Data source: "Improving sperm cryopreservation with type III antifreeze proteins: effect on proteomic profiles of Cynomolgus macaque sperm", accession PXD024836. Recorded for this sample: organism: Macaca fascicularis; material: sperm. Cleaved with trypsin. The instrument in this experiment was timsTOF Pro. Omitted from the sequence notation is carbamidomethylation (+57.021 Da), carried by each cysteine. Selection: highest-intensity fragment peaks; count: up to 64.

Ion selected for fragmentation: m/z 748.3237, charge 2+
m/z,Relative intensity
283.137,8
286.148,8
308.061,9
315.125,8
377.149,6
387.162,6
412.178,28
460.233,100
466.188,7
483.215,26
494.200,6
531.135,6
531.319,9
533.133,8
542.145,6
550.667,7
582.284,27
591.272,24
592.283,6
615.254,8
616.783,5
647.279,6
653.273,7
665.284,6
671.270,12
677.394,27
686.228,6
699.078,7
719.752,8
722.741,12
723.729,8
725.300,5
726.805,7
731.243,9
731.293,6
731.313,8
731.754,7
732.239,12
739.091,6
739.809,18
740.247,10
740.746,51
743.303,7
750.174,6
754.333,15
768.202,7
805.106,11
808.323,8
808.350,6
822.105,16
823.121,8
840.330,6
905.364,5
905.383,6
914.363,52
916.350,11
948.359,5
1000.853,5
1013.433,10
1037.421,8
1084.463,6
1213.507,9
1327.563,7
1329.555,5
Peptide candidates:
1) PANEAVCYMPESK [0.99]
Formula: C63H98N16O22S2
Calculated monoisotopic mass: 1494.6483 Da
Mass error: -10.3 ppm
Matched intensity: 46%
Bonds covered: 8 of 12
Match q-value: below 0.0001
Neutral mass: 1494.633 Da
Specificity: one end was not made by the enzyme
Order taken from the database: P1-A2, P10-K13
Peaks accounted for: 283.137 b3, 315.125 internal-ANE, 412.178 b4, 460.233 y4, 466.188 b5-NH3, 483.215 b5, 494.200 internal-AVCY, 582.284 b6, 591.272 y5, 739.809 precursor-NH3++, 754.333 y6, 905.383 b8, 914.363 y7, 1013.433 y8, 1084.463 y9, 1213.507 y10, 1327.563 y11